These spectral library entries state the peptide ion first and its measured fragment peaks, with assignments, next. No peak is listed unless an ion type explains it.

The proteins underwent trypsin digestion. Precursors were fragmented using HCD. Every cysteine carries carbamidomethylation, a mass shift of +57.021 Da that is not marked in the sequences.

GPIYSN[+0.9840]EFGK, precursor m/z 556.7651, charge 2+
m/z: 84.045 | height: 11.3 | ion: imm E-H2O
m/z: 84.081 | height: 24.0 | ion: imm K-NH3
m/z: 86.097 | height: 100.0 | ion: imm L/I
m/z: 102.055 | height: 6.0 | ion: imm E
m/z: 120.081 | height: 47.8 | ion: imm F
m/z: 127.087 | height: 58.2 | ion: a2
m/z: 129.102 | height: 28.7 | ion: y1-H2O
m/z: 130.086 | height: 6.8 | ion: y1-NH3
m/z: 136.075 | height: 17.1 | ion: imm Y
m/z: 147.113 | height: 11.3 | ion: y1
m/z: 155.081 | height: 68.8 | ion: b2
m/z: 183.149 | height: 9.6 | ion: internal PI-CO
m/z: 186.123 | height: 3.8 | ion: y2-H2O
m/z: 187.108 | height: 2.2 | ion: y2-NH3
m/z: 203.066 | height: 2.9 | ion: internal SN[+0.9840]
m/z: 204.134 | height: 14.9 | ion: y2
m/z: 211.144 | height: 3.5 | ion: internal PI
m/z: 240.170 | height: 6.6 | ion: a3
m/z: 245.076 | height: 3.0 | ion: internal N[+0.9840]E
m/z: 268.165 | height: 4.5 | ion: b3
m/z: 332.106 | height: 3.3 | ion: internal SN[+0.9840]E
m/z: 351.202 | height: 15.8 | ion: y3
m/z: 462.235 | height: 3.7 | ion: y4-H2O
m/z: 480.245 | height: 5.2 | ion: y4
m/z: 595.270 | height: 4.4 | ion: y5
m/z: 682.305 | height: 5.8 | ion: y6
m/z: 845.367 | height: 5.4 | ion: y7
Match probability: 99%

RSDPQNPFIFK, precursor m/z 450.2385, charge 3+
m/z: 101.071 | height: 9.4 | ion: imm Q
m/z: 112.087 | height: 4.3 | ion: imm R-NH3
m/z: 120.081 | height: 71.0 | ion: imm F
m/z: 129.102 | height: 28.4 | ion: y1-H2O
m/z: 130.086 | height: 15.8 | ion: y1-NH3
m/z: 147.113 | height: 20.4 | ion: y1
m/z: 212.103 | height: 5.3 | ion: internal NP
m/z: 217.133 | height: 21.5 | ion: internal PF-CO
m/z: 227.114 | height: 2.8 | ion: b2-NH3
m/z: 233.165 | height: 7.3 | ion: internal FI-CO
m/z: 244.140 | height: 5.8 | ion: b2
m/z: 245.128 | height: 31.2 | ion: internal PF
m/z: 261.162 | height: 6.2 | ion: internal FI
m/z: 276.170 | height: 4.2 | ion: y2-H2O
m/z: 294.181 | height: 18.8 | ion: y2
m/z: 326.195 | height: 3.4 | ion: y5^2
m/z: 341.156 | height: 5.0 | ion: b3-H2O
m/z: 342.142 | height: 8.8 | ion: b3-NH3
m/z: 358.212 | height: 9.0 | ion: internal PFI
m/z: 359.167 | height: 100.0 | ion: b3
m/z: 407.264 | height: 4.5 | ion: y3
m/z: 456.220 | height: 5.1 | ion: b4
m/z: 554.331 | height: 5.9 | ion: y4
m/z: 556.281 | height: 6.1 | ion: a5
m/z: 584.279 | height: 10.3 | ion: b5
m/z: 651.383 | height: 6.0 | ion: y5
m/z: 698.318 | height: 4.0 | ion: b6
Match probability: 99%